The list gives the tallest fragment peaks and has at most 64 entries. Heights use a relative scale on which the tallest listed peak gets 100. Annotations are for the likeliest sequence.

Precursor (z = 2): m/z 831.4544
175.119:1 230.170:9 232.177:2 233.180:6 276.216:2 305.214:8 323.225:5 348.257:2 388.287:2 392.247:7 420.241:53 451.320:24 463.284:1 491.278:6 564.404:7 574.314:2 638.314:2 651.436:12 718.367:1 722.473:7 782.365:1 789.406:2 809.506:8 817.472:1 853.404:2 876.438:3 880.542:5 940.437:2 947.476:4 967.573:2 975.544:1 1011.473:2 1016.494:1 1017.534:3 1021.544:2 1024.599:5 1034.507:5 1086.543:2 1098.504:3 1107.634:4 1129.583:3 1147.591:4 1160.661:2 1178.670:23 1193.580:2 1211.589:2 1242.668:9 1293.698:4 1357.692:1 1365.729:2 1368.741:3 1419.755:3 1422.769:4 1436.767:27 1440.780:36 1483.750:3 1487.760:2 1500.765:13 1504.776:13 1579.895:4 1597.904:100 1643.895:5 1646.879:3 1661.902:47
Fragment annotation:
  451.320 y_1 +K[+304.2071]
  564.404 y_2 +I
  651.436 y_3 +S
  722.473 y_4 +A
  809.506 y_5 +S
  880.542 y_6 +A
  967.573 y_7 +S
  1024.599 y_8 +G
  1242.668 y_10 +AM[+15.9949]
  420.241 b_1 +[+304.2071]-N[+0.9840]
  491.278 b_2 +A
  638.314 b_3 +M[+15.9949]
  782.365 b_5 +GS
  853.404 b_6 +A
  940.437 b_7 +S
  1011.473 b_8 +A
  1098.504 b_9 +S
  1211.589 b_10 +I
  1107.634 y_9-CH4SO
  1178.670 y_10-CH4SO
  574.314 b_3-CH4SO
  718.367 b_5-CH4SO
  789.406 b_6-CH4SO
  876.438 b_7-CH4SO
  947.476 b_8-CH4SO
  1034.507 b_9-CH4SO
  1147.591 b_10-CH4SO
  1193.580 b_10-H2O
  392.247 a_1
  463.284 a_2
  1661.902 precursor
  305.214 whole tag
Possible identities:
- [+304.2071]-N[+0.9840]AM[+15.9949]GSASASIK[+304.2071]: 99%
Modifications: a TMTpro tag on the N-terminus, deamidation on N1, oxidation on M3 and a TMTpro tag on K11; Molecular formula: C57[13C]14H122N14[15N]4O24S; Bond coverage: 10 of 10; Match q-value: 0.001; Source protein: Titin (TTN, A0A9F5I8Y1); Location: 26241-26251; Taxon: Python bivittatus; Observed mass: 1660.894 Da; Residues whose order the peaks leave open: none

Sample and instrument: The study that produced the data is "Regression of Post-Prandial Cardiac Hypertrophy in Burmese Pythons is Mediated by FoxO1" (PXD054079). Organism(s): Python bivittatus. Recorded for this sample: material: heart ventricle tissue; mixed: pooled feeding timepoints (TMT multiplex). Digestion: trypsin. MS/MS acquired on Q Exactive HF-X. These are deconvoluted peaks, so an ion of higher charge, the precursor included, can appear at its 1+ m/z.